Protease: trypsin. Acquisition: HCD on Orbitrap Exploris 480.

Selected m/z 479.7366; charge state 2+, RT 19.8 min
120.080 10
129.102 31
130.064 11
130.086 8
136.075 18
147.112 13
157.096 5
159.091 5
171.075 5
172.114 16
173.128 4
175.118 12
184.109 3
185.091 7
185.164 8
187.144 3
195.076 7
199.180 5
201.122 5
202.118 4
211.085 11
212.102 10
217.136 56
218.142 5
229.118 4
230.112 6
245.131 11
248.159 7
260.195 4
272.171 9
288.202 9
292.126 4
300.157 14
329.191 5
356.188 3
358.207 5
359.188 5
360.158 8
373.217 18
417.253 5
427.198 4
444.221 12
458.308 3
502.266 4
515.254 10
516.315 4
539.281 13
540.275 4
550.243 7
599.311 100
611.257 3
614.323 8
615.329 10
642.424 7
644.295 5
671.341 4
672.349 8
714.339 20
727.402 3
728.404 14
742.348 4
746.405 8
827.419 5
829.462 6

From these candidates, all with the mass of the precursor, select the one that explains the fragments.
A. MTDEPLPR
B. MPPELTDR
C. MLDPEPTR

The answer is C. b and y ions with a match: 3 for A, 2 for B and 9 for C.

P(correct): 99%
What each peak is: 175.118 y1; 217.136 a2; 218.142 a2 isotope; 245.131 b2; 300.157 y5^2+; 356.188 y3-NH3; 360.158 b3; 373.217 y3; 502.266 y4; 599.311 y5; 714.339 y6; 827.419 y7